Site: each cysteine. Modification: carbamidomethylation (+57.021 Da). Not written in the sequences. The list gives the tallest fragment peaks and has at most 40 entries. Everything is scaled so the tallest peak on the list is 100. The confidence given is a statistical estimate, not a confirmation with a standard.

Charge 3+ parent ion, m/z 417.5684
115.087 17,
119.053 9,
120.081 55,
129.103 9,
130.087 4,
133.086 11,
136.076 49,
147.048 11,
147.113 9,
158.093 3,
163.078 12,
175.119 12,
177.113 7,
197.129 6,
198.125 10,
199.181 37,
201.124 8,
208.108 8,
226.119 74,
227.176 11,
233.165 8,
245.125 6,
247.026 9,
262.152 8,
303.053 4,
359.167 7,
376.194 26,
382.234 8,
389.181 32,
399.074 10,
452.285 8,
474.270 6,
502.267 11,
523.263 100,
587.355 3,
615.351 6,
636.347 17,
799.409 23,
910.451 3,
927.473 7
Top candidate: ILPQYIFNSR
Certainty: 99%
Also possible: none in contention
PTMs: none | Explained intensity: 77% | Backbone bonds with an ion: 8 of 9 | Species: Homo sapiens
Ions assigned:
  175.119 y(1) +R
  262.152 y(2) +S
  376.194 y(3) +N
  523.263 y(4) +F
  636.347 y(5) +I
  799.409 y(6) +Y
  927.473 y(7) +Q
  227.176 b(2) +IL
  452.285 b(4) +PQ
  615.351 b(5) +Y
  158.093 y(1)-NH3
  245.125 y(2)-NH3
  359.167 y(3)-NH3
  910.451 y(7)-NH3
  199.181 a(2)
  587.355 a(5)
  198.125 internal PQ-CO
  226.119 internal PQ
  389.181 internal PQY
  502.267 internal LPQY
  120.081 imm. F
  136.076 imm. Y

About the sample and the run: Sample: Homo sapiens. Sample conditions: strain: HEK293T; material: cells; method: Q Exactive, data-dependent MS/MS. Digest: trypsin. Acquired with HCD fragmentation.